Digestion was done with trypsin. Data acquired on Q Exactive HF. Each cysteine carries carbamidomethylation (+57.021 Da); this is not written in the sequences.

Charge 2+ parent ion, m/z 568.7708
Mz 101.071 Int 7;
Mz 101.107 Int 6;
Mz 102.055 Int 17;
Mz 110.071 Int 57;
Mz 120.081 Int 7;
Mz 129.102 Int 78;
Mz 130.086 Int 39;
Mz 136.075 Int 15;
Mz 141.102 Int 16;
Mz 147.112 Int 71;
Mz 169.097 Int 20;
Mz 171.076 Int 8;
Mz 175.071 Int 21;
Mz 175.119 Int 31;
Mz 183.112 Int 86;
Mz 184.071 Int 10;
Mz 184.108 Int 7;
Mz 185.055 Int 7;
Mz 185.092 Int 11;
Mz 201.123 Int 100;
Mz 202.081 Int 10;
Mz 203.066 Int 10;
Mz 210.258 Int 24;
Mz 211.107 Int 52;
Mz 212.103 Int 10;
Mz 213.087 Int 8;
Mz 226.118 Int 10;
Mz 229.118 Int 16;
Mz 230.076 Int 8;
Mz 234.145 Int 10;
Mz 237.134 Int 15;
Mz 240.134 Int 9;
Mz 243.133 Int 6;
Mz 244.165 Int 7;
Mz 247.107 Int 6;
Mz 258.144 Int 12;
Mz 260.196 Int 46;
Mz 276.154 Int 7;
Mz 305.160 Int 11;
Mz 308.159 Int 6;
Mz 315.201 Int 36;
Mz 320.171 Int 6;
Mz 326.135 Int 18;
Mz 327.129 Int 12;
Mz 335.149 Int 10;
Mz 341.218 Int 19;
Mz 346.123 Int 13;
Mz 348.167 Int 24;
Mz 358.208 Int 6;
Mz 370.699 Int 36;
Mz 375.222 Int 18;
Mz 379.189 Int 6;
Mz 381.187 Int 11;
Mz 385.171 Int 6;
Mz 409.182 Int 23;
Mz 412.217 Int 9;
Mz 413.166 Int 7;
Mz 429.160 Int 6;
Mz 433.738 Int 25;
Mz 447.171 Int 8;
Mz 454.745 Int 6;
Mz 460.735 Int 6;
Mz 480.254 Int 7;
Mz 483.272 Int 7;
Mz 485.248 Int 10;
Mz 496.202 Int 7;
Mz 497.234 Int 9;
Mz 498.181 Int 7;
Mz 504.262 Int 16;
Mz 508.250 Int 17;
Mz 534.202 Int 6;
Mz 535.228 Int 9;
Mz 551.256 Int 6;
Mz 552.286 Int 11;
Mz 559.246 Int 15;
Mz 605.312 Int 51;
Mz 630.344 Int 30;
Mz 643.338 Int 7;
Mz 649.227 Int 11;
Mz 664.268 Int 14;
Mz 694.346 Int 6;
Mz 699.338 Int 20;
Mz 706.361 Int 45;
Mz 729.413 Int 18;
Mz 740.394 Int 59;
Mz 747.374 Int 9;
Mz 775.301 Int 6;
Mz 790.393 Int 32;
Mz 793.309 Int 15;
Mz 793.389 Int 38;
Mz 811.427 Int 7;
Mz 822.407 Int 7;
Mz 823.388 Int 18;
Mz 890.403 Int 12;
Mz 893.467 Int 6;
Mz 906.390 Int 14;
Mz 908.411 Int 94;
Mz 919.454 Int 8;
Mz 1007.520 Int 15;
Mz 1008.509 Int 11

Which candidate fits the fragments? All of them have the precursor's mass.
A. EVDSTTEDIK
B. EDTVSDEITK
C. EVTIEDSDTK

Option A: EVDSTTEDIK.

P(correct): 99%
Peak assignments: y1 at 147.11 | y2 at 260.20 | y3 at 375.22 | y4 at 504.26 | y5 at 605.31 | y6 at 706.36 | y7 at 793.39 | y8 at 908.41 | b2 at 229.12 | y1-H2O at 129.10 | y1-NH3 at 130.09 | y8-H2O at 890.40 | b2-H2O at 211.11 | b3-H2O at 326.14 | b4-H2O at 413.17 | a1 at 102.06 | a2 at 201.12 | internal-TED at 346.12 | internal-TTED at 447.17 | K immonium at 101.11
Looks chimeric with: GDVHVSVEPAK (2+, m/z 569.30): y3 at 315.20 | b4 at 409.18 | b5 at 508.25 | y6 at 630.34 | b7 at 694.35 | y7 at 729.41 | b8 at 823.39